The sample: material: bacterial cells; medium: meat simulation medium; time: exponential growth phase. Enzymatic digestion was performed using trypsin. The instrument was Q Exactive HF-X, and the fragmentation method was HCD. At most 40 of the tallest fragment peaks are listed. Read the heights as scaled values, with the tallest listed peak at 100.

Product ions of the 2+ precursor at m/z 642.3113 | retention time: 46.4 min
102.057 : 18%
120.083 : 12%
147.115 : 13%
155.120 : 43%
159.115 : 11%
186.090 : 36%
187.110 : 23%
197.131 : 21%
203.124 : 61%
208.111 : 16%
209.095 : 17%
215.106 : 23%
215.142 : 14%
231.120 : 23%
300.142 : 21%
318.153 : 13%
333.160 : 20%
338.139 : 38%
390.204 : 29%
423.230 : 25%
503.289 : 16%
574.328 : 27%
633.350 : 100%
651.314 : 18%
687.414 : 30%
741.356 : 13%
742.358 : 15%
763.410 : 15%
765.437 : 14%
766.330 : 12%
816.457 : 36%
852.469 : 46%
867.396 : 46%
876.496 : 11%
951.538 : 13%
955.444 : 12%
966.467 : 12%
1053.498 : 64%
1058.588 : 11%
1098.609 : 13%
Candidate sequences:
1. VMSVTDFAEER (almost certain, 99%)
Mods: none
Calculated monoisotopic mass: 1282.5864 Da
Matched intensity: 29%
Bond coverage: 4 of 10
Species: Brochothrix thermosphacta
Observed mass: 1282.608 Da
What each peak is:
102.057 : 18% <immonium E>
120.083 : 12% <immonium F>
147.115 : 13% <none>
155.120 : 43% <none>
159.115 : 11% <none>
186.090 : 36% <none>
187.110 : 23% <none>
197.131 : 21% <none>
203.124 : 61% <a(2)>
208.111 : 16% <none>
209.095 : 17% <none>
215.106 : 23% <none>
215.142 : 14% <none>
231.120 : 23% <b(2)>
300.142 : 21% <b(3)-18>
318.153 : 13% <b(3)>
333.160 : 20% <none>
338.139 : 38% <none>
390.204 : 29% <none>
423.230 : 25% <none>
503.289 : 16% <none>
574.328 : 27% <none>
633.350 : 100% <none>
651.314 : 18% <y(5)>
687.414 : 30% <none>
741.356 : 13% <none>
742.358 : 15% <none>
763.410 : 15% <none>
765.437 : 14% <none>
766.330 : 12% <none>
816.457 : 36% <none>
852.469 : 46% <none>
867.396 : 46% <y(7)>
876.496 : 11% <none>
951.538 : 13% <none>
955.444 : 12% <none>
966.467 : 12% <y(8)>
1053.498 : 64% <y(9)>
1058.588 : 11% <none>
1098.609 : 13% <none>
Apparently also in the isolation window: QPEIELAINEK, 2+, precursor 642.36. Ions: y(1) 147.115, y(3) 390.204, y(4) 503.289, y(5) 574.328, y(6) 687.414, y(7) 816.457, y(9) 1058.588